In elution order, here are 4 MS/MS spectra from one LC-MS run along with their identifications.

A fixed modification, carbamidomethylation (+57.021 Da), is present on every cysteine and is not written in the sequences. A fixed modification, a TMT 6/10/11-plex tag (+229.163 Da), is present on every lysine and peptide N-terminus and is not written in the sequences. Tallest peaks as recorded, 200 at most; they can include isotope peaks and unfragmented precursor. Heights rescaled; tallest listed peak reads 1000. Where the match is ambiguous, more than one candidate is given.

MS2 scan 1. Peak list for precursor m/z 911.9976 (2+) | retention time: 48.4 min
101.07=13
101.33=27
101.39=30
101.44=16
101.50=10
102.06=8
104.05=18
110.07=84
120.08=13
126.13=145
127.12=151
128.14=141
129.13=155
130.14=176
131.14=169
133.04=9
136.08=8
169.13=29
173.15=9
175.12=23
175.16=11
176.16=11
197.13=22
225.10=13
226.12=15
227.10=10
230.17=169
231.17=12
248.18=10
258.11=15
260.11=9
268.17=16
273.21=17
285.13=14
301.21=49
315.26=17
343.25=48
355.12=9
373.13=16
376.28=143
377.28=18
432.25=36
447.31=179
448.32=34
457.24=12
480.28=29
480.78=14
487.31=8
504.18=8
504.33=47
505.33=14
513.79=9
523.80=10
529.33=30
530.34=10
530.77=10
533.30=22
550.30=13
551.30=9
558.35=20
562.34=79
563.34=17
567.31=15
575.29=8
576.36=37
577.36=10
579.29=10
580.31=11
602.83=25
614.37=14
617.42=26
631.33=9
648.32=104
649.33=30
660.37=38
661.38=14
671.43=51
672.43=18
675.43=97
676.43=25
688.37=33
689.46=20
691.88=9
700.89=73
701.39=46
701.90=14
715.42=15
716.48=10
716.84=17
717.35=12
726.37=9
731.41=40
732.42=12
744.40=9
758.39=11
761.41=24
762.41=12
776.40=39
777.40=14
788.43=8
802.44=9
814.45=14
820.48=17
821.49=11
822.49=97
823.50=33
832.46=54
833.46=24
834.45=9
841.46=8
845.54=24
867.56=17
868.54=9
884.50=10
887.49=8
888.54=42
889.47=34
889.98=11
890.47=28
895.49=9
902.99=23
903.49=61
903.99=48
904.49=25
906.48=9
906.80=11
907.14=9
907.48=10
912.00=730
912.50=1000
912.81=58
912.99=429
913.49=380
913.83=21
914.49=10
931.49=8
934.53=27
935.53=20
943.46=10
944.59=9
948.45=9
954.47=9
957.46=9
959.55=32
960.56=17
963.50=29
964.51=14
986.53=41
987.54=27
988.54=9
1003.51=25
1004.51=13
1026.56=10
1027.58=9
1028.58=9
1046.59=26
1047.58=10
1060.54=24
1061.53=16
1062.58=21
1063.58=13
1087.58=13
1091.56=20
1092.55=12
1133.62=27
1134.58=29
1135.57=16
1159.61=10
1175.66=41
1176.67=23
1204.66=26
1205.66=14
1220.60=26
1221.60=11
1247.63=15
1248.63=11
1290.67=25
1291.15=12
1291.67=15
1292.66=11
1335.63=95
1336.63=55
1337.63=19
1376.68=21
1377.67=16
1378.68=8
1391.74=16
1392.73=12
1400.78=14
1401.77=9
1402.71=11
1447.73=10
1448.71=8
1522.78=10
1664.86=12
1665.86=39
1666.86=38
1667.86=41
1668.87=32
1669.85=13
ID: AMTDLQNMLEAK, probability 99%
Peak assignments: 101.07 Imm-Q | 102.06 Imm-E | 104.05 Imm-M | 126.13 reporter | 127.12 reporter | 128.14 reporter | 129.13 reporter | 130.14 reporter | 131.14 reporter | 230.17 tag ion | 231.17 tag ion isotope | 273.21 a1+ | 301.21 b1+ | 376.28 y1+ | 377.28 y1+ isotope | 432.25 b2+ | 447.31 y2+ | 448.32 y2+ isotope | 533.30 b3+ | 558.35 y3-H2O+ | 576.36 y3+ | 577.36 y3+ isotope | 648.32 b4+ | 649.33 b4+ isotope | 671.43 y4-H2O+ | 672.43 y4-H2O+ isotope | 761.41 b5+ | 762.41 b5+ isotope | 820.48 y5+ | 821.49 y5+ isotope | 889.47 b6+ | 890.47 b6+ isotope | 902.99 p-H2O++ | 903.49 p-NH3++ | 903.99 p-NH3++ isotope | 904.49 p-NH3++ 2nd isotope | 912.00 p++ | 912.50 p++ isotope | 934.53 y6+ | 935.53 y6+ isotope | 1003.51 b7+ | 1004.51 b7+ isotope | 1062.58 y7+ | 1063.58 y7+ isotope | 1175.66 y8+ | 1176.67 y8+ isotope | 1247.63 b9+ | 1248.63 b9+ isotope | 1376.68 b10+ | 1391.74 y10+ | 1447.73 b11+ | 1522.78 y11+
Likely interfering peptide: LWMATMQEDPVASSHFIDAK, charge 3, m/z 912.47; its peaks: 529.33 b2+ | 562.34 y3+ | 660.37 b3+ | 675.43 y4+ | 731.41 b4+ | 822.49 y5+ | 832.46 b5+ | 959.55 y6+ | 963.50 b6+ | 1046.59 y7+ | 1091.56 b7+ | 1133.62 y8+ | 1204.66 y9+ | 1220.60 b8+ | 1335.63 b9+ | 1400.78 y11+

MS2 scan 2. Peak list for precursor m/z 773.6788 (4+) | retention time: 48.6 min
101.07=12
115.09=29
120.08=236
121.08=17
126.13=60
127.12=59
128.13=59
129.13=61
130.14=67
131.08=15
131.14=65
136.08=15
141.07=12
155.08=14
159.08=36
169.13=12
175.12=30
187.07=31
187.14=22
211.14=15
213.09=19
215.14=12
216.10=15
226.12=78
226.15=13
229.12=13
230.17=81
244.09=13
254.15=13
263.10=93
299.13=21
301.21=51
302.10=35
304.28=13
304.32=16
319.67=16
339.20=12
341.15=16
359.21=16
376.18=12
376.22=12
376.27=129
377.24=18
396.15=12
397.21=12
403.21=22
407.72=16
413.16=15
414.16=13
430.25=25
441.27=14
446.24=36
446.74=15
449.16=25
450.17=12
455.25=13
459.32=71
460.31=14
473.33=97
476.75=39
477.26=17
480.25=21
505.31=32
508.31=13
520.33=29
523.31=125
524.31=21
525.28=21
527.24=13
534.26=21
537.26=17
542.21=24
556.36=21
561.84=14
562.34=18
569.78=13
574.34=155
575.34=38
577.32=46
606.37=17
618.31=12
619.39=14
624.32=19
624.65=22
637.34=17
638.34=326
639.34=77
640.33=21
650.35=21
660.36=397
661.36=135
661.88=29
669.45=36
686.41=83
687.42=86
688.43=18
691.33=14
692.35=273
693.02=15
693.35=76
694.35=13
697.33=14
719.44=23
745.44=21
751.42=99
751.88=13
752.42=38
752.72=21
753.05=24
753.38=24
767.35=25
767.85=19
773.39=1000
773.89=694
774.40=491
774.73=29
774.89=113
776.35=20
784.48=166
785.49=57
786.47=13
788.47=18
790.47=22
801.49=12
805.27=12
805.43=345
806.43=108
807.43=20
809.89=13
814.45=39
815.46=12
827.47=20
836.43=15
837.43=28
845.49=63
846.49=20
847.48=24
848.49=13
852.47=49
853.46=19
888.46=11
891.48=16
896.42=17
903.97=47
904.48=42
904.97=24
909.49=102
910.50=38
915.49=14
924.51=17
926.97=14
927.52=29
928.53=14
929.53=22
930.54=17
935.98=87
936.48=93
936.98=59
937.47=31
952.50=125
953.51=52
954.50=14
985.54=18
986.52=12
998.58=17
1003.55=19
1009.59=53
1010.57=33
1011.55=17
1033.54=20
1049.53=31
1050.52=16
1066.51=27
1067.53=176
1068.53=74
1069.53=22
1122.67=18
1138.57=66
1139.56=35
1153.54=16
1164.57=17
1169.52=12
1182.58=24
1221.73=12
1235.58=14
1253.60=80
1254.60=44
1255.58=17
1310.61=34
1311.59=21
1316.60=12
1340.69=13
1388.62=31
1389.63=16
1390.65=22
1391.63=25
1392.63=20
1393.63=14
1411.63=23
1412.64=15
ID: NVLLDPQLVPGGGASEM[Oxidation]AVAHALTEK, probability 90%
Peak assignments: 101.07 Imm-Q | 126.13 reporter | 127.12 reporter | 128.13 reporter | 129.13 reporter | 130.14 reporter | 131.14 reporter | 230.17 tag ion | 376.27 y1+ | 505.31 y2+ | 556.36 b3+ | 606.37 y3+ | 624.32 y17+++ | 624.65 y17+++ isotope | 669.45 b4+ | 719.44 y4+ | 784.48 b5+ | 785.49 b5+ isotope | 790.47 y5+ | 903.97 y17-CH4SO++ | 904.48 y17-CH4SO++ isotope | 926.97 y17-H2O++ | 935.98 y17++ | 936.48 y17++ isotope | 936.98 y17++ 2nd isotope | 998.58 y7+ | 1009.59 b7+ | 1033.54 y19-NH3++ | 1122.67 b8+ | 1221.73 b9+
Likely interfering peptide: EAFDLFDADGTGTIDM[Oxidation]K, charge 3, m/z 774.06; its peaks: 430.25 b2+ | 523.31 y2+ | 638.34 y3+ | 692.35 b4+ | 751.42 y4+ | 805.43 b5+ | 909.49 y6+ | 952.50 b6+ | 1182.58 y9+ | 1310.61 b10+

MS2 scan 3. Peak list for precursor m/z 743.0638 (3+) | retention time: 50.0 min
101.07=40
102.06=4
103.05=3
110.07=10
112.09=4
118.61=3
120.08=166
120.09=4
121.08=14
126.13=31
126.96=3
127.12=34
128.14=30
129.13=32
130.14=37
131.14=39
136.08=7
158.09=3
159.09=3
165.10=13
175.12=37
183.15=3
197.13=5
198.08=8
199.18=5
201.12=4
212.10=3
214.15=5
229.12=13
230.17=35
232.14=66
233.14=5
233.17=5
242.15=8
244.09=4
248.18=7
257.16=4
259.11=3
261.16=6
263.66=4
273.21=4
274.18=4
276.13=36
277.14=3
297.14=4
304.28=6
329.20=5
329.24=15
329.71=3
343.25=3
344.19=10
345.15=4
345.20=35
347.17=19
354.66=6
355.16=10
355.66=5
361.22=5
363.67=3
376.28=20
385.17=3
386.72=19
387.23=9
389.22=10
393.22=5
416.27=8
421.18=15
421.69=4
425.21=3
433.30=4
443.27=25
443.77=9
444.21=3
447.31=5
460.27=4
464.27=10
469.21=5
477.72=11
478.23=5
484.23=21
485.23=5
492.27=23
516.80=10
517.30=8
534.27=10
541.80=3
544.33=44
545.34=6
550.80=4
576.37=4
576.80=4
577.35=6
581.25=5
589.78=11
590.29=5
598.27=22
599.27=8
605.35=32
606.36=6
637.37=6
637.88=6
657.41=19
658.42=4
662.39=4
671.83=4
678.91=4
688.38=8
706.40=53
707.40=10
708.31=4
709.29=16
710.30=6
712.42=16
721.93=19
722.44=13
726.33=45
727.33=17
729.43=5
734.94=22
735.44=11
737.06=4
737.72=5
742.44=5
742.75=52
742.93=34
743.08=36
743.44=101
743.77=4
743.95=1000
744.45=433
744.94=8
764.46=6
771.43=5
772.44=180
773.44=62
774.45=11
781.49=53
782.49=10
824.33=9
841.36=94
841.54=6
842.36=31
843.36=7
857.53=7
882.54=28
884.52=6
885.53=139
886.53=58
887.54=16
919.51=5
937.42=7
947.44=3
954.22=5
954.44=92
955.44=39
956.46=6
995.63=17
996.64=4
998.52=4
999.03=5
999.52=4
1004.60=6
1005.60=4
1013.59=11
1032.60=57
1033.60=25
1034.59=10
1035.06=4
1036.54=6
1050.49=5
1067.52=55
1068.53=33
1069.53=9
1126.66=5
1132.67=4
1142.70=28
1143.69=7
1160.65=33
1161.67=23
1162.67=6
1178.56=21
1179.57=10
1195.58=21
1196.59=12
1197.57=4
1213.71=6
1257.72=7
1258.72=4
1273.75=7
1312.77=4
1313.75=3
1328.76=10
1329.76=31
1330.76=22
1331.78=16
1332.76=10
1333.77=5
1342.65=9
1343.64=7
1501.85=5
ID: VSQLDLFQLLDQNHDGR, probability 99%
Peak assignments: 101.07 Imm-Q | 110.07 Imm-H | 112.09 Imm-R-NH3 | 120.08 Imm-F | 121.08 Imm-F isotope | 126.13 reporter | 127.12 reporter | 128.14 reporter | 129.13 reporter | 130.14 reporter | 131.14 reporter | 158.09 y1-NH3+ | 175.12 y1+ | 201.12 internal LD-CO | 214.15 internal QL-CO | 229.12 internal LD | 230.17 tag ion | 232.14 y2+ | 233.14 y2+ isotope | 233.17 internal LF-CO | 242.15 internal QL | 244.09 internal DQ | 261.16 internal LF | 276.13 internal FQ | 277.14 internal FQ isotope | 347.17 y3+ | 354.66 y6-H2O++ | 355.16 y6-NH3++ | 355.66 y6-NH3++ isotope | 363.67 y6++ | 389.22 internal LFQ | 416.27 b2+ | 421.18 y7++ | 421.69 y7++ isotope | 444.21 internal SQLD | 469.21 y8-NH3++ | 477.72 y8++ | 484.23 y4+ | 485.23 y4+ isotope | 534.27 y9++ | 544.33 b3+ | 581.25 y5-NH3+ | 589.78 y10-NH3++ | 590.29 y10-NH3++ isotope | 598.27 y5+ | 599.27 y5+ isotope | 657.41 b4+ | 658.42 b4+ isotope | 671.83 y11++ | 708.31 y6-H2O+ | 726.33 y6+ | 727.33 y6+ isotope | 737.06 p-H2O+++ | 744.45 a5+ | 772.44 b5+ | 773.44 b5+ isotope | 774.45 b5+ 2nd isotope | 824.33 y7-NH3+ | 841.36 y7+ | 842.36 y7+ isotope | 843.36 y7+ 2nd isotope | 857.53 a6+ | 885.53 b6+ | 886.53 b6+ isotope | 887.54 b6+ 2nd isotope | 954.44 y8+ | 955.44 y8+ isotope | 998.52 b15++ | 999.03 b15++ isotope | 1004.60 a7+ | 1005.60 a7+ isotope | 1032.60 b7+ | 1033.60 b7+ isotope | 1050.49 y9-NH3+ | 1067.52 y9+ | 1068.53 y9+ isotope | 1069.53 y9+ 2nd isotope | 1160.65 b8+ | 1161.67 b8+ isotope | 1162.67 b8+ 2nd isotope | 1178.56 y10-NH3+ | 1179.57 y10-NH3+ isotope | 1195.58 y10+ | 1196.59 y10+ isotope | 1273.75 b9+ | 1342.65 y11+ | 1501.85 b11+

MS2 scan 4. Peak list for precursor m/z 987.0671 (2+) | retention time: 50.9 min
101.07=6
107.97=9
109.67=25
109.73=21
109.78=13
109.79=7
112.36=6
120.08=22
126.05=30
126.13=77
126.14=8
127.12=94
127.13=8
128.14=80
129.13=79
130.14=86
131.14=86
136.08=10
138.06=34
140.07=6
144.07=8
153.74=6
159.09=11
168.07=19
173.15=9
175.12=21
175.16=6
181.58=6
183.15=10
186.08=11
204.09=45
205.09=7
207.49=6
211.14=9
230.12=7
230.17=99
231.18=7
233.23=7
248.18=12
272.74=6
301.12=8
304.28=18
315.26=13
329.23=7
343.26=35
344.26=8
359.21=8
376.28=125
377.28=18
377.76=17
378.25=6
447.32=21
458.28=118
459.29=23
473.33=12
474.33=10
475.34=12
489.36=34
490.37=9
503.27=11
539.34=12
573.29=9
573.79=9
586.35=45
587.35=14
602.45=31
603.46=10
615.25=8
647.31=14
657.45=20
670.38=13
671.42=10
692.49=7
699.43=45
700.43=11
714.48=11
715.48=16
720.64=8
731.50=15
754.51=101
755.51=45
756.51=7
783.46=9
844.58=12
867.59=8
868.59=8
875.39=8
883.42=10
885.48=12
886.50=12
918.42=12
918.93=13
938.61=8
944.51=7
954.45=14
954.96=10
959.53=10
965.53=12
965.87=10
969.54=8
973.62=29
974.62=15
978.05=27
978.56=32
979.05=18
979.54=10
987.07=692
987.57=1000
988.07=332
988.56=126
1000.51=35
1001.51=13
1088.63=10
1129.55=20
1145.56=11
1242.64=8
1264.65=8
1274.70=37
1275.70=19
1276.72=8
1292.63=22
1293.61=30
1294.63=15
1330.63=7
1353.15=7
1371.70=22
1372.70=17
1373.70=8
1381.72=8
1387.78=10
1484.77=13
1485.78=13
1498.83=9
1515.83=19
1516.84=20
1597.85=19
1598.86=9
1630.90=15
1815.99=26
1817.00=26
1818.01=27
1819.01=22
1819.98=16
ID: LDQIGEDELELLK, probability 99%
Peak assignments: 101.07 Imm-Q | 126.13 reporter | 127.12 reporter | 127.13 reporter | 128.14 reporter | 129.13 reporter | 130.14 reporter | 131.14 reporter | 230.17 tag ion | 231.18 tag ion isotope | 315.26 a1+ | 343.26 b1+ | 344.26 b1+ isotope | 376.28 y1+ | 377.28 y1+ isotope | 458.28 b2+ | 459.29 b2+ isotope | 489.36 y2+ | 490.37 y2+ isotope | 586.35 b3+ | 587.35 b3+ isotope | 602.45 y3+ | 699.43 b4+ | 700.43 b4+ isotope | 731.50 y4+ | 844.58 y5+ | 885.48 b6+ | 973.62 y6+ | 974.62 y6+ isotope | 978.05 p-H2O++ | 978.56 p-H2O++ isotope | 979.05 p-H2O++ 2nd isotope | 987.07 p++ | 987.57 p++ isotope | 988.07 p++ 2nd isotope | 988.56 p++ 3rd isotope | 1000.51 b7+ | 1001.51 b7+ isotope | 1088.63 y7+ | 1129.55 b8+ | 1242.64 b9+ | 1274.70 y9+ | 1275.70 y9+ isotope | 1371.70 b10+ | 1372.70 b10+ isotope | 1373.70 b10+ 2nd isotope | 1387.78 y10+ | 1484.77 b11+ | 1485.78 b11+ isotope | 1498.83 y11-NH3+ | 1515.83 y11+ | 1516.84 y11+ isotope | 1597.85 b12+ | 1598.86 b12+ isotope | 1630.90 y12+
Likely interfering peptide: HGPDTFFNFPGCSAAAIALPPIAK, charge 3, m/z 986.53; its peaks: 447.32 y2+ | 657.45 y4+ | 754.51 y5+ | 867.59 y6+ | 1145.56 b8+ | 1292.63 b9+

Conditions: Origin (species): Rattus norvegicus. Recorded for this sample: material: adenohypophysis; multiplexed conditions: negative control and GnRH (gonadorelin) treated. Peptides were generated by digestion with trypsin. Setup: Q Exactive HF, HCD.